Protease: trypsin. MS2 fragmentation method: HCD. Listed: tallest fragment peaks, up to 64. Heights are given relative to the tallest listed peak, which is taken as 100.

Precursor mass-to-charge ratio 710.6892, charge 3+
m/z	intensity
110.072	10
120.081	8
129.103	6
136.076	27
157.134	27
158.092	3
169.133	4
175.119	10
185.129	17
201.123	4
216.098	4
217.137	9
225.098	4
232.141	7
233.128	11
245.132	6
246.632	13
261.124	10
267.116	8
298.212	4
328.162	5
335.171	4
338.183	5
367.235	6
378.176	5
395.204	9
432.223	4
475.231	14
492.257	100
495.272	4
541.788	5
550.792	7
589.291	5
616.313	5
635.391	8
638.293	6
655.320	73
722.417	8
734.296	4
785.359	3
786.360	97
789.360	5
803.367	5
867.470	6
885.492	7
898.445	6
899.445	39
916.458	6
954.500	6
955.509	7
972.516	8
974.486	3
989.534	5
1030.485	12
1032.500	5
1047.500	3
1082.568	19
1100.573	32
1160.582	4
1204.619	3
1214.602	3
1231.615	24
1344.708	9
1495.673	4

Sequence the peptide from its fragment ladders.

The 3+ precursor at m/z 710.6892 corresponds to a neutral mass of 2129.046 Da.

From a start of water plus a proton (19.018), the y ions read from the C-terminal end:
y1 175.119: +156.101 = R
y2 232.141: +57.022 = G
y3 395.204: +163.063 = Y
y4 492.257: +97.053 = P
y5 655.320: +163.063 = Y
y6 786.360: +131.040 = M
y7 899.445: +113.085 = L/I
y8 1030.485: +131.040 = M
y? 1495.673: +465.188 = a gap, left open
Last y ion to MH+: 634.38 = a gap, left open

The b ions, taken from the N-terminus, build up from a proton (1.007):
b2 185.129: +184.122 = tentatively A + L/I, order unknown
b3 298.212: +113.083 = L/I
b? 635.391: +337.179 = a gap, left open
b? 722.417: +87.026 = S
b? 972.516: +250.099 = tentatively S + Y, order unknown
b? 1100.573: +128.057 = Q
b? 1231.615: +131.042 = M
b? 1344.708: +113.093 = L/I

Putting the steps together: [gap 184.122]L[gap 337.179]S[gap 250.099]QMLMYPYGR. This is not a full sequence. L is written for L/I.

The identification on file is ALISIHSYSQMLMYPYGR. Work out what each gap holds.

AL weighs 184.121, for the gap of 184.122.
SIH weighs 337.175, for the gap of 337.179.
YS weighs 250.095, for the gap of 250.099.
Whole peptide: calculated 2129.044 Da, measured 2129.046.

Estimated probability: 99%
Identified fragments: 110.072 is imm. H | 136.076 is imm. Y | 157.134 is a2 | 158.092 is y1-NH3 | 175.119 is y1 | 185.129 is b2 | 201.123 is internal-IS | 216.098 is internal-SQ | 217.137 is internal-ML-CO | 225.098 is internal-HS | 232.141 is y2 | 233.128 is internal-YP-CO | 245.132 is internal-ML | 246.632 is y4++ | 261.124 is internal-YP | 298.212 is b3 | 328.162 is y5++ | 338.183 is internal-SIH | 367.235 is b4-H2O | 378.176 is y3-NH3 | 395.204 is y3 | 475.231 is y4-NH3 | 492.257 is y4 | 541.788 is b10-H2O++ | 550.792 is b10++ | 616.313 is b11++ | 635.391 is b6 | 638.293 is y5-NH3 | 655.320 is y5 | 722.417 is b7 | 786.360 is y6 | 867.470 is b8-H2O | 899.445 is y7 | 954.500 is b9-H2O | 955.509 is b9-H2O isotope | 972.516 is b9 | 1030.485 is y8 | 1082.568 is b10-H2O | 1100.573 is b10 | 1231.615 is b11 | 1344.708 is b12 | 1495.673 is y12